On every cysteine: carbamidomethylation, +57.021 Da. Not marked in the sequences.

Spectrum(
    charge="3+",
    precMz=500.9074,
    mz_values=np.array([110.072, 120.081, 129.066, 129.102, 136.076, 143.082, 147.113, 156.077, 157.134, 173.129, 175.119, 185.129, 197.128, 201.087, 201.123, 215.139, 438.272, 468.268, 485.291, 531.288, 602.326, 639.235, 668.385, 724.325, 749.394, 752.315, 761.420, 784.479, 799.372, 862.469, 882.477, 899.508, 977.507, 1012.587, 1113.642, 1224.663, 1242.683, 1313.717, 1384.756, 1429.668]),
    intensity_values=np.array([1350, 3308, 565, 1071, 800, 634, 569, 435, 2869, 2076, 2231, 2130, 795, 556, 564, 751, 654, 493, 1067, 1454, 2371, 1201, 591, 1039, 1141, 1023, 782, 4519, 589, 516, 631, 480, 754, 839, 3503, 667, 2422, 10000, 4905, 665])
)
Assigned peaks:
- imm(H), 110.072
- imm(F), 120.081
- b2, 129.066
- y1, 175.119
- y4, 531.288
- y5, 602.326
- b6, 639.235
- a7, 724.325
- y6, 749.394
- b7, 752.315
- y7, 862.469
- y8, 977.507
- y12, 1429.668
ID: AGEEHDIFANT[Formyl]LR (confidence 0.85)
Elemental formula: C64H97N19O23; Theoretical neutral mass: 1499.7005 Da; Mass error: -0.1 ppm; Bond coverage: 8 of 12; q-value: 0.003; Neutral mass: 1499.700 Da; Order not shown by the fragments: E3-H5, N10-L12

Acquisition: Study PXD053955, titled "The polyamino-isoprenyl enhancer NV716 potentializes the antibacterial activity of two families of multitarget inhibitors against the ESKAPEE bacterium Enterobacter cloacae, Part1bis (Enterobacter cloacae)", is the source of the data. Organism: Enterobacter cloacae. Sample conditions: strain: ATCC 23355; material: cell lysate; extract: streptavidin enrichment of click-labelled proteins. Digestion of the proteins employed trypsin. The instrument in this experiment was Q Exactive Plus. Charge deconvolution was applied to those fragments whose charge was readable.